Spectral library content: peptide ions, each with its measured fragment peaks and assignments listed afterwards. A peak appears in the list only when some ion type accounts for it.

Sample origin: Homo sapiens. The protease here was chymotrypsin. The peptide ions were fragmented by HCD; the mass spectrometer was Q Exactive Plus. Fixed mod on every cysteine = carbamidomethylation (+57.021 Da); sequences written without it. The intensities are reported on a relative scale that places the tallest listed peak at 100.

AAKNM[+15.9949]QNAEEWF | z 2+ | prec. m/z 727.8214
101.071 8 Q immonium
102.055 14 E immonium
104.053 6 M immonium
120.081 24 F immonium
143.081 6 b(2)
159.091 100 W immonium
166.086 29 y(1)
315.130 5 internal NAE
352.165 19 y(2)
487.720 5 b(9)²⁺
660.310 5 b(6)
845.387 6 b(8)
974.432 7 b(9)
1039.473 9 b(10)-CH4SO
1086.447 6 b(10)-NH3
1103.476 28 b(10)
Chance of being right: 0.99

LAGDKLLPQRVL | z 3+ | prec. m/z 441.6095
132.102 5 y(1)
157.133 39 a(2)
185.128 20 b(2)
198.123 7 internal PQ-CO
226.119 11 internal PQ
244.129 15 internal DK
301.150 13 internal GDK
306.695 9 y(5)²⁺
339.201 3 internal LPQ
372.186 5 internal AGDK
382.220 3 internal PQR
414.235 13 internal GDKL
457.276 3 a(5)
467.258 6 b(5)-H2O
483.824 11 y(8)²⁺
485.269 9 b(5)
515.334 7 y(4)
541.335 4 y(9)²⁺
569.852 9 y(10)²⁺
596.362 3 b(11)²⁺
598.355 13 b(6)
605.369 25 y(11)²⁺
612.383 100 y(5)
725.466 38 y(6)
838.549 34 y(7)
Chance of being right: 0.99

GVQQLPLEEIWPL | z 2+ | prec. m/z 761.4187
101.071 7 Q immonium
102.055 2 E immonium
129.102 7 a(2)
132.102 3 y(1)
157.097 4 b(2)
159.091 20 W immonium
211.143 4 y(2)-H2O
229.154 100 y(2)
242.150 2 internal QL
257.124 11 internal QQ
259.092 2 internal EE
284.138 2 internal WP
285.155 7 b(3)
340.186 7 internal PLE
370.208 2 internal QQL
372.176 4 internal LEE
413.213 6 b(4)
415.230 11 y(3)
469.228 17 internal PLEE
498.303 4 a(5)
508.289 3 b(5)-H2O
509.273 5 b(5)-NH3
526.299 11 b(5)
582.313 17 internal PLEEI
768.391 13 y(6)-H2O
865.466 2 b(8)
994.521 4 b(9)
1107.607 3 b(10)
Chance of being right: 0.99

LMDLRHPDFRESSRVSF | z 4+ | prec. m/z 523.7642
110.072 5 H immonium
120.080 10 F immonium
166.086 8 y(1)
217.136 17 a(2)
442.885 10 y(11)³⁺
443.218 10 y(11)³⁺ M+1
475.244 6 y(8)-H2O²⁺
484.252 11 y(8)²⁺
489.746 6 b(8)²⁺
557.785 100 y(9)²⁺
578.301 36 y(14)³⁺
615.292 16 y(10)²⁺
616.642 37 y(15)³⁺
629.352 6 b(5)
660.320 48 y(16)³⁺
663.820 12 y(11)²⁺
766.389 8 b(6)
Chance of being right: 0.99

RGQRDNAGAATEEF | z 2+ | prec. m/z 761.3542
120.081 9 F immonium
166.086 12 y(1)
213.086 5 internal TE-H2O
231.097 11 internal TE
277.117 17 y(2)-H2O
295.129 5 y(2)
360.140 8 internal TEE
419.697 7 b(8)-NH3²⁺
455.216 7 b(9)-NH3²⁺
463.733 11 b(9)²⁺
490.735 5 b(10)-NH3²⁺
499.250 11 b(10)²⁺
541.258 7 b(11)-NH3²⁺
549.776 9 b(11)²⁺
605.782 7 b(12)-NH3²⁺
613.316 26 b(5)
614.296 52 b(12)²⁺
670.305 14 b(13)-NH3²⁺
678.817 55 b(13)²⁺
752.350 32 prec-H2O²⁺
752.842 100 prec-NH3²⁺
781.371 9 b(7)-NH3
838.387 5 b(8)-NH3
1081.518 6 b(11)-NH3
1210.558 6 b(12)-NH3
Chance of being right: 0.99